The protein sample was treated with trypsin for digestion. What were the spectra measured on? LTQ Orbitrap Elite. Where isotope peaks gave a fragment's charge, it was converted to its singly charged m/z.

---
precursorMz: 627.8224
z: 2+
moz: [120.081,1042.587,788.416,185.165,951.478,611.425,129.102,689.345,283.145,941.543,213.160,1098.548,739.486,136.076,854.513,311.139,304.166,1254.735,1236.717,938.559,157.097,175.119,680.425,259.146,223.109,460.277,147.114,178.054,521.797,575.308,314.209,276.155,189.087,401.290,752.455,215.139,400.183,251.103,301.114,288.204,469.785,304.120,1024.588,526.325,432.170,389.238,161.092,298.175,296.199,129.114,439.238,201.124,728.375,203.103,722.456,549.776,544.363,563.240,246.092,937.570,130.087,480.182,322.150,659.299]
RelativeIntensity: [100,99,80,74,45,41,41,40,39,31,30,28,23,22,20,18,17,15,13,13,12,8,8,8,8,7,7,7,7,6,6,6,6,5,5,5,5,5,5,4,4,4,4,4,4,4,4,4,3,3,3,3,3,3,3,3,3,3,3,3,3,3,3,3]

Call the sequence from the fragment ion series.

Given a precursor m/z of 627.8224 and a charge of 2+, the neutral mass equals 1253.630 Da.

y ladder as read from the C-terminus, with water plus a proton (19.018) as the base:
y1 147.114: +128.096 = K
y2 276.155: +129.041 = E
y3 389.238: +113.083 = L/I
y4 460.277: +71.039 = A
y5 575.308: +115.031 = D
y6 689.345: +114.037 = N
y7 788.416: +99.071 = V
y8 951.478: +163.062 = Y
y9 1098.548: +147.070 = F
Remaining mass between the last y ion and MH+: 156.09 = possibly R, or G + V

Starting from a proton (1.007), the b series reads from the N-terminus:
b? 157.097: +156.090 = possibly R, or G + V
b? 304.166: +147.069 = F

Result: [156.090 Da]FYVNDALEK, incomplete where a mass is shown. Leu and Ile weigh the same, so both are written L.

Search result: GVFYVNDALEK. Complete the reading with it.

Gap 156.090 -> GV (156.090)
Peptide mass: 1253.629 Da (calculated).

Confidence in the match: 99%
Matched peaks: {"y1": 147.11, "y2": 276.16, "y3": 389.24, "y4": 460.28, "y5": 575.31, "y6": 689.35, "y7": 788.42, "y8": 951.48, "y9": 1098.55, "y9²⁺": 549.78, "b2": 157.10, "b3": 304.17, "y1-NH3": 130.09, "a2": 129.10, "internal FY-CO": 283.15, "internal NDA": 301.11, "internal FY": 311.14, "internal VNDA": 400.18, "imm(F)": 120.08, "imm(Y)": 136.08}